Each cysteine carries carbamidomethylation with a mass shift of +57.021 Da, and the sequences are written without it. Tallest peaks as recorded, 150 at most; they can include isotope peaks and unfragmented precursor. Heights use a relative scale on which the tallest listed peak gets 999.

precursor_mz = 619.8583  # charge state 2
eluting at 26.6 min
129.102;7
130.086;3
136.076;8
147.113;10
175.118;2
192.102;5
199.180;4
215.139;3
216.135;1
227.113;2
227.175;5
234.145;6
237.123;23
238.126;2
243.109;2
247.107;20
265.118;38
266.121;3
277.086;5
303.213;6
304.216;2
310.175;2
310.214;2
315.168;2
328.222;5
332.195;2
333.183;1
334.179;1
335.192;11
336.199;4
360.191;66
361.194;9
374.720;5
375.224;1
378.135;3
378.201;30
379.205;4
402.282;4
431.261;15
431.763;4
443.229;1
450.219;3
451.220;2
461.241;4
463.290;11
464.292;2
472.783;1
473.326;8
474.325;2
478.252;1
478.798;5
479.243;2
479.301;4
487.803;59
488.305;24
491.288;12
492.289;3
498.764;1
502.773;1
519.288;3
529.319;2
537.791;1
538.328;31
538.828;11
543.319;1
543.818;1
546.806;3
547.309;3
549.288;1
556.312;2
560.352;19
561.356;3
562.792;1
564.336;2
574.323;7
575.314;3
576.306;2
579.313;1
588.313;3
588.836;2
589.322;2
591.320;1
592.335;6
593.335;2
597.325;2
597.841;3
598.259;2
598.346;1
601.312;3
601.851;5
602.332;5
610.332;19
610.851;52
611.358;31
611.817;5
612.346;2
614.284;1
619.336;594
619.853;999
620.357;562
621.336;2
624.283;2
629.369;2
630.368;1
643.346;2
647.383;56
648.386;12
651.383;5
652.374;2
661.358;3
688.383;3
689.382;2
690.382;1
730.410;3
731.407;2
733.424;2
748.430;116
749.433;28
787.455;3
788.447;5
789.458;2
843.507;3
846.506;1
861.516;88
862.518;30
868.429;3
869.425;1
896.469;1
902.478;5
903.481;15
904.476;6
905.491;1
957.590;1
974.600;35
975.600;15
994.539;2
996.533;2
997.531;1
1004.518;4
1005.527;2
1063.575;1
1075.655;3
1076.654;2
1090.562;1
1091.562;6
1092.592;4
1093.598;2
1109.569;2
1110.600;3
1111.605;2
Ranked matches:
#1 YTILTSSAVRK: firm, 99%
PTMs: none
Theoretical neutral mass: 1237.7030 Da
Precursor mass error: -0.8 ppm
Bond coverage: 9 of 10
Precursor neutral mass: 1237.702 Da
Order not fixed by the main ion series: S7-A8
Fragment ions:
y7+: 748.430
y8+: 861.516
b3-H2O+: 360.191
y9++: 487.803
y6+: 647.383
prec-H2O++: 610.851
b2+: 265.118
y9+: 974.600
prec-H2O++ iso1: 611.358
y10++: 538.328
y8+ iso1: 862.518
b3+: 378.201
y7+ iso1: 749.433
y9++ iso1: 488.305
a2+: 237.123
b2-H2O+: 247.107
y5+: 560.352
y8++: 431.261
y9+ iso1: 975.600
b4+: 491.288
y6+ iso1: 648.386
a4+: 463.290
y10++ iso1: 538.828
y1+: 147.113
b3-H2O+ iso1: 361.194
immonium Y: 136.076
b5-H2O+: 574.323
y1-H2O+: 129.102
b5+: 592.335
y2+: 303.213
int. TIL: 328.222
y9-H2O++: 478.798
y7++: 374.720
int. IL: 227.175
int. IL-CO: 199.180
b3+ iso1: 379.205
y8++ iso1: 431.763
y3+: 402.282
y9-H2O++ iso1: 479.301
y8-H2O+: 843.507
b6-H2O+: 661.358
y10+: 1075.655
int. TI: 215.139
y5+ iso1: 561.356
b2+ iso1: 266.121
b10++ iso1: 547.309
b10++: 546.806
b4+ iso1: 492.289
y1-NH3+: 130.086
y10+ iso1: 1076.654
a5+: 564.336
b5+ iso1: 593.335
a4+ iso1: 464.292
a2+ iso1: 238.126
y10-H2O++: 529.319
y2+ iso1: 304.216
int. TIL-H2O: 310.214
y6-H2O+: 629.369
y6-H2O+ iso1: 630.368
y7++ iso1: 375.224

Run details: Conditions of this sample: run type: standard. MS/MS fragmentation: HCD. The peptides are synthetic standards.